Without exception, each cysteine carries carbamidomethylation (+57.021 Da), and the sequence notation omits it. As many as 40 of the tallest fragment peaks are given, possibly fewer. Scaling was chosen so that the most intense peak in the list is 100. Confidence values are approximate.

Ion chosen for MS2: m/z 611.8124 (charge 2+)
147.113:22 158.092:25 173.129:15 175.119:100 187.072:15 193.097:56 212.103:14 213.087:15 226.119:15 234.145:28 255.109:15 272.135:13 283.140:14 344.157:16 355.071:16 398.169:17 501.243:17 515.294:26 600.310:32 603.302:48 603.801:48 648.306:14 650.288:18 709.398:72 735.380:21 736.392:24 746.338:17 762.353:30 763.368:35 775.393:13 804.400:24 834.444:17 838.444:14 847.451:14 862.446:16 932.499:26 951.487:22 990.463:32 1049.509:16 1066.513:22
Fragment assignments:
175.119 y1
736.392 y6
951.487 y8
1066.513 y9
272.135 b2
650.288 b5
763.368 b6
862.446 b7
158.092 y1-NH3
344.157 y3-NH3
255.109 b2-NH3
746.338 b6-NH3
735.380 a6
834.444 a7
603.302 prec-NH3^2+
603.801 prec-NH3^2+ isotope
Candidate peptides:
1. RDNTYLVGER - confident, 99%
Elemental formula: C51H83N17O18
Monoisotopic mass: 1221.6102 Da
Precursor error: +0.0 ppm
Matched intensity: 45%
Backbone bonds with an ion: 7 of 9
Peptide ends: one end was not made by the enzyme
Stretches of unproven order: N3-T4, G8-E9

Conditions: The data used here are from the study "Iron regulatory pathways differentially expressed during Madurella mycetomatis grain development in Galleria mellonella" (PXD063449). Sample: Madurella mycetomatis. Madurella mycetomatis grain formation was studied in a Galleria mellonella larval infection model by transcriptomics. The sample: strain: MM55; material: mycelia; treatment: iron limitation; time: 7 days; medium: iron-deplete yeast nitrogen base with glucose and glutamine, pH 6.5; extract: SDS lysate, FASP tryptic digest. Cleaved with trypsin. Spectra were acquired by HCD fragmentation; the instrument was Q Exactive.